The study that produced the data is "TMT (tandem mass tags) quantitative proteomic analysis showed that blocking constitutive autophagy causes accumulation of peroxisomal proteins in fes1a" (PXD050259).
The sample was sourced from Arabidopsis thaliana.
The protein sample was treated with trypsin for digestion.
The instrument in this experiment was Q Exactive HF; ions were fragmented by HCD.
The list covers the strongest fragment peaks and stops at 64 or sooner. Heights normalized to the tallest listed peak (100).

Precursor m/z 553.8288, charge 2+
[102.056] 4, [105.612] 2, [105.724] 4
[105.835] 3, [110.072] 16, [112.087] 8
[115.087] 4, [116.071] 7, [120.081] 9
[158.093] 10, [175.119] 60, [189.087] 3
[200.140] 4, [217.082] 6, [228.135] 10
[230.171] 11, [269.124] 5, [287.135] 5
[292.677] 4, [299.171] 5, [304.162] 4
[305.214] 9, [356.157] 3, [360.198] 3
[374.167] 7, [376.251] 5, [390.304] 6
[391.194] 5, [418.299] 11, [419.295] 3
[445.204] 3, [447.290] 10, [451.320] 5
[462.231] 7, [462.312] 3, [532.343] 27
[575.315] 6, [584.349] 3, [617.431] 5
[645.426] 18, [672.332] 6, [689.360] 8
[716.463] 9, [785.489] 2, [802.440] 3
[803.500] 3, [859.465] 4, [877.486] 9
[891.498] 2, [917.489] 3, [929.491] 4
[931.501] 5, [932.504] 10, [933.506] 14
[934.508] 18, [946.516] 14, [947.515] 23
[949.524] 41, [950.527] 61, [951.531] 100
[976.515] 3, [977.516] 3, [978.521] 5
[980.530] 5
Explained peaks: 175.119 (y1) | 304.162 (y2) | 391.194 (y3) | 462.231 (y4) | 575.315 (y5) | 689.360 (y6) | 418.299 (b1) | 532.343 (b2) | 645.426 (b3) | 716.463 (b4) | 803.500 (b5) | 158.093 (y1-NH3) | 287.135 (y2-NH3) | 374.167 (y3-NH3) | 445.204 (y4-NH3) | 672.332 (y6-NH3) | 785.489 (b5-H2O) | 390.304 (a1) | 617.431 (a3) | 299.171 (NLA internal) | 102.056 (Imm-E) | 112.087 (Imm-R-NH3) | 305.214 (tag ion)
Candidate: [TMTpro]-LNLASER
Probability correct: 0.99
Not ruled out: none close
Modifications: a TMTpro tag on the N-terminus | Elemental formula: C41[13C]7H84N12[15N]2O15 | Mass error: +1.3 ppm | Bond coverage: 6 of 6 | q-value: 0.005 | Observed mass: 1105.643 Da | Residues whose order the peaks leave open: none